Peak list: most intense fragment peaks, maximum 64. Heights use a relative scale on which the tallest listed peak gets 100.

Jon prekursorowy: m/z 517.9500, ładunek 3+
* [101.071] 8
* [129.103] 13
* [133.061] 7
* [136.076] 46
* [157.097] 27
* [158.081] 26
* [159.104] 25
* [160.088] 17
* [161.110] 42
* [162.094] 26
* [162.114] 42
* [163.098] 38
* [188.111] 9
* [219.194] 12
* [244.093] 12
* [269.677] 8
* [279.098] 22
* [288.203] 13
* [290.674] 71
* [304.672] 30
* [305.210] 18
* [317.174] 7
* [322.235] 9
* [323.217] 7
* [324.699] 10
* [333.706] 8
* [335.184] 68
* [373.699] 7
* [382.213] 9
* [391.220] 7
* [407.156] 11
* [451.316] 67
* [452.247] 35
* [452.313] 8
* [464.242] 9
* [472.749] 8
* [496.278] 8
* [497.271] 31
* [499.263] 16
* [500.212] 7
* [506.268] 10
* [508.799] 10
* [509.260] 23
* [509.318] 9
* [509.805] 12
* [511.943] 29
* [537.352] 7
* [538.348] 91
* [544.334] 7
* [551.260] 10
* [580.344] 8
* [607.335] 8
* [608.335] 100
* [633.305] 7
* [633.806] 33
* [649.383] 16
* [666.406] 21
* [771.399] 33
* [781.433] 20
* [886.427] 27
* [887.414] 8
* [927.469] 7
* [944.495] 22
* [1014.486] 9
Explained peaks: 451.316 [y1]; 538.348 [y2]; 269.677 [y2^2+]; 666.406 [y3]; 333.706 [y3^2+]; 781.433 [y4]; 391.220 [y4^2+]; 944.495 [y5]; 472.749 [y5^2+]; 452.247 [b1]; 608.335 [b3]; 771.399 [b4]; 886.427 [b5]; 1014.486 [b6]; 649.383 [y3-17]; 324.699 [y3-18^2+]; 382.213 [y4-18^2+]; 927.469 [y5-17]; 464.242 [y5-17^2+]; 544.334 [b3-64]; 580.344 [a3]; 511.943 [precursor-18^3+]; 129.103 [internal-GV-28]; 157.097 [internal-GV]; 244.093 [internal-DQ]; 279.098 [internal-YD]; 407.156 [internal-YDQ]; 101.071 [imm. Q]; 136.076 [imm. Y]; 305.210 [whole tag]
Leading candidate: [+304.2054]-M[+15.9949]GVYDQSK[+304.2054] - 0.99
Modified residues: an iTRAQ 8-plex tag on the N-terminus, oxidation on M1 and an iTRAQ 8-plex tag on K8
Formula: C53[13C]14H110N16[15N]2O21S
Theoretical neutral mass: 1550.8224 Da
Matched intensity: 52%
Bonds covered: 6 of 7
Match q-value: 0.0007
Source protein: Uncharacterized protein (PTTT1_LOCUS12726, A0A8J9S1X8)
Position in protein: 143-150
Observed mass: 1550.828 Da
Residues whose order the peaks leave open: G2-V3

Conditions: The specimen is from Phaeodactylum tricornutum. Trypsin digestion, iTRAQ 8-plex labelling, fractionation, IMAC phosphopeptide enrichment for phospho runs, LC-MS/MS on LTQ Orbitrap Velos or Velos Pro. Conditions of this sample: material: cells. Protease used: trypsin. Run on LTQ Orbitrap Velos.